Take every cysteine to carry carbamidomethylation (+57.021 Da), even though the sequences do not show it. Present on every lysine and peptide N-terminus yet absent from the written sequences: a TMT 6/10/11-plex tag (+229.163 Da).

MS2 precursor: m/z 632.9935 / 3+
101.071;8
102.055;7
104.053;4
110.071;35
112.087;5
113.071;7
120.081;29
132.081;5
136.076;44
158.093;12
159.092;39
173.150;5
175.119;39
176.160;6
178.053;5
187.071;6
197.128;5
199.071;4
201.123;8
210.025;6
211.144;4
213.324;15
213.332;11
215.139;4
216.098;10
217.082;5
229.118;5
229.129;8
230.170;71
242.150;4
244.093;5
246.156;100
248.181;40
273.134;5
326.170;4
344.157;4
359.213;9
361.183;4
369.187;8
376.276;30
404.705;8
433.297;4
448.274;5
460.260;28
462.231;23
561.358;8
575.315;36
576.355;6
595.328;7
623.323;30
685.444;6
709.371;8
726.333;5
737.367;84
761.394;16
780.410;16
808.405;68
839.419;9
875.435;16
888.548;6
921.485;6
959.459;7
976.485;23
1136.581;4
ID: ETYNALTNWLTDAR
Chance of being right: 0.99
Monoisotopic mass: 1895.9580 Da; Mass error: +0.3 ppm; Intensity explained: 71%; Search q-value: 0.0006; Taxon: Homo sapiens; Order taken from the database: none
Annotation: imm E at 102.055, imm R-17 at 112.087, imm Y at 136.076, y1-17 at 158.093, imm W at 159.092, y1 at 175.119, internal DA at 187.071, internal LT-18 at 197.128, internal TD-18 at 199.071, internal LT at 215.139, internal TN at 216.098, internal TD at 217.082, y2-17 at 229.129, cleaved tag at 230.170, y2 at 246.156, y3-17 at 344.157, b1 at 359.213, y3 at 361.183, b2 at 460.260, y4 at 462.231, y5 at 575.315, a3 at 595.328, b3 at 623.323, a4 at 709.371, b4 at 737.367, y6 at 761.394, a5 at 780.410, b5 at 808.405, y7 at 875.435, b6 at 921.485, y8-17 at 959.459, y8 at 976.485, b8 at 1136.581

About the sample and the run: The material is from Homo sapiens. Protease used: trypsin. Acquisition was done on Q Exactive HF-X. The software merged each recognised isotope cluster into one peak at charge 1.